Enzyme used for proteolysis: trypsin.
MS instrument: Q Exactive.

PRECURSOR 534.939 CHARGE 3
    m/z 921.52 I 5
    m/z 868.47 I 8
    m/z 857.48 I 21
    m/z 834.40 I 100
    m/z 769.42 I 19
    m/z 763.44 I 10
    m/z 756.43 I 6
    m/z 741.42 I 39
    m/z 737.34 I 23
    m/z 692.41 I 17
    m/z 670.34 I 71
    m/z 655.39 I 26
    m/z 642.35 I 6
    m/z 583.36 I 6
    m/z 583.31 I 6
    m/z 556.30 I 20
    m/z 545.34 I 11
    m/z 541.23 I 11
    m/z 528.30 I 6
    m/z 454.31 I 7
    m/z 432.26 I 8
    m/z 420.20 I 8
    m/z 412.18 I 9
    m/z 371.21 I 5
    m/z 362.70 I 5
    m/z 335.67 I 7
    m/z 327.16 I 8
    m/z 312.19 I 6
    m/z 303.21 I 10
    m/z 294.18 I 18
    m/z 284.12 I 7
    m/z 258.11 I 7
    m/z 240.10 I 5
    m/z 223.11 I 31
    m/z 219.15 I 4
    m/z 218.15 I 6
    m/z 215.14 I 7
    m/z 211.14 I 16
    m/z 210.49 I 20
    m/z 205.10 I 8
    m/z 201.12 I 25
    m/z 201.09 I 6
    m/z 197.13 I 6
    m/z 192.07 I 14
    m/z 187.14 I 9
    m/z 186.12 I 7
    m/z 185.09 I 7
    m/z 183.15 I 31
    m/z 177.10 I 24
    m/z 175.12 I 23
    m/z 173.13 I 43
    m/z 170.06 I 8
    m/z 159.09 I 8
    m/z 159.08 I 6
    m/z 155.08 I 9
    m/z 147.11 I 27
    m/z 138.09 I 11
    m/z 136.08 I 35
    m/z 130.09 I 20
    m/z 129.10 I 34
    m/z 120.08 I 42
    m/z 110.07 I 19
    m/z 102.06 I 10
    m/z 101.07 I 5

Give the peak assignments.
101.07,immonium Q
102.06,immonium E
120.08,immonium F
129.10,y1-H2O
130.09,y1-NH3
147.11,y1
159.09,immonium W
284.12,internal-PGE
294.18,y2
327.16,b5-NH3++
335.67,b5++
412.18,internal-PGEQ
528.30,a4
541.23,internal-PGEQE
556.30,b4
670.34,b5
737.34,y6
741.42,a6
769.42,b6
834.40,y7

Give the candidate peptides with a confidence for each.
WRNVNVPGEQEFK (0.99)

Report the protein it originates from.
NADH dehydrogenase (ahpF, P42974), residues 318 to 330.

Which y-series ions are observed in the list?
y1, y2, y6 and y7.

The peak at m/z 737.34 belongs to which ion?
The peak at m/z 737.34 is the ion y6, which here means the last 6 residues (GEQEFK), charge 1+.